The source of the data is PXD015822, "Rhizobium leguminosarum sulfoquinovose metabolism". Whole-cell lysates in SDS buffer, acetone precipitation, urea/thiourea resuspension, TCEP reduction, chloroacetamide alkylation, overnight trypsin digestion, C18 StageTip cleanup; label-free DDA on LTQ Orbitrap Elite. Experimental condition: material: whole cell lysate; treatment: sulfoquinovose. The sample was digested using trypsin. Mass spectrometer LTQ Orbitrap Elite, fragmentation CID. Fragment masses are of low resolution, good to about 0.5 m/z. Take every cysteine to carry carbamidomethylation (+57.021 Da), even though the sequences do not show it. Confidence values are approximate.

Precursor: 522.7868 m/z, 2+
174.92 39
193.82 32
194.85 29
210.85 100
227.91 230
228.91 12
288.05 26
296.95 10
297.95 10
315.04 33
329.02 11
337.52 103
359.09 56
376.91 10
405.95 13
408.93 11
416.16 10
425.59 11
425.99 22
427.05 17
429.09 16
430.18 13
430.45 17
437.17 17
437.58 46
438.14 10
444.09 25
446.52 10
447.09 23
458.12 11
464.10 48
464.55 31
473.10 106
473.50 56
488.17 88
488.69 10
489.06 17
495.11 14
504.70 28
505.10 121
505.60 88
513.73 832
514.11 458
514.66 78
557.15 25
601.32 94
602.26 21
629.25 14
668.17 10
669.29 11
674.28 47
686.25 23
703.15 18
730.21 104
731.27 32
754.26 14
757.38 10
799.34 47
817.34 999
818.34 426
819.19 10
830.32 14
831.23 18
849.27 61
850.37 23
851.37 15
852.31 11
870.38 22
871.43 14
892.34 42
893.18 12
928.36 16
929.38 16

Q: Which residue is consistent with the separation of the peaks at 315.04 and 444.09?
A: Gap 129.05: glutamate (E), residue mass 129.04.

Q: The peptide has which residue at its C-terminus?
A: Arginine, written R.

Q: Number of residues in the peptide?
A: The peptide has 9 residues.

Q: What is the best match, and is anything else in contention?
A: VQSELEALR [99%]

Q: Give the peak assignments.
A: y1 = 174.92 | b2-NH3 = 210.85 | b2 = 227.91 | y2 = 288.05 | b3 = 315.04 | y3 = 359.09 | b4-H2O = 425.99 | b4 = 444.09 | y8^2 = 473.10 | y4 = 488.17 | precursor-H2O^2 = 513.73 | b5 = 557.15 | y5 = 601.32 | y5 M+1 = 602.26 | b6 = 686.25 | y6 = 730.21 | y6 M+1 = 731.27 | y7-H2O = 799.34 | y7 = 817.34 | y7 M+1 = 818.34 | b8 = 870.38 | b8 M+1 = 871.43

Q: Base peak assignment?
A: The peak at m/z 817.34 comes from y7, that is, the last 7 residues (SELEALR), charge 1+.

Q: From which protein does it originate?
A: DNA-directed RNA polymerase subunit beta (rpoB, B5ZYS7, Rhizobium leguminosarum), residues 1029 to 1037 (other genes whose proteins hold it: 1).

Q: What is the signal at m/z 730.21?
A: The peak at m/z 730.21 comes from y6, that is, the last 6 residues (ELEALR), charge 1+.